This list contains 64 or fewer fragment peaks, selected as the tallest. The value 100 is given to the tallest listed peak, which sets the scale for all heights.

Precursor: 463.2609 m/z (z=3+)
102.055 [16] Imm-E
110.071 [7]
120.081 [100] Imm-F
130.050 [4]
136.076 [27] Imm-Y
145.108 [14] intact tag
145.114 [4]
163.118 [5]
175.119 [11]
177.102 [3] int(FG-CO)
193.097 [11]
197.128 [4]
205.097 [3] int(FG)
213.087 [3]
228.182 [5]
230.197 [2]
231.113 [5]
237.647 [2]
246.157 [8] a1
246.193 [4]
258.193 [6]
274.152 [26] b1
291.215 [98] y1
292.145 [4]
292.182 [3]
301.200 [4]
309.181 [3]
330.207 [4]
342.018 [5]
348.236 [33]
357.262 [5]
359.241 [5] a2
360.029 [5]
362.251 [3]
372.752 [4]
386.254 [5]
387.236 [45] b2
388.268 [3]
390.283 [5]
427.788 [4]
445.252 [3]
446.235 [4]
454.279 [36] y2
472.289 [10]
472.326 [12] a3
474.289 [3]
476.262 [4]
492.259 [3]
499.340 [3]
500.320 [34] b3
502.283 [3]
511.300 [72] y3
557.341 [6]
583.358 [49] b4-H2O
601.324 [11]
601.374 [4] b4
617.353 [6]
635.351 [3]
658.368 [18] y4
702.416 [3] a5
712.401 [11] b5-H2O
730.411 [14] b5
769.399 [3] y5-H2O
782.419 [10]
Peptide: [iTRAQ4plex]-ELLTEFGYK[iTRAQ4plex] (99%)
PTMs: an iTRAQ 4-plex tag on the N-terminus and an iTRAQ 4-plex tag on K9
Calculated mass: 1386.7639 Da
Intensity explained: 72%
Bonds covered: 8 of 8
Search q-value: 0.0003
Organism: Mus musculus
Measured neutral mass: 1386.761 Da

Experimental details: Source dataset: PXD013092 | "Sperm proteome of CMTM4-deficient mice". The origin of the sample is Mus musculus. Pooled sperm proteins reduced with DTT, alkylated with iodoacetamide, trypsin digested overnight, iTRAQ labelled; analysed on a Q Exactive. Protease for the digest: trypsin. The data come from Q Exactive.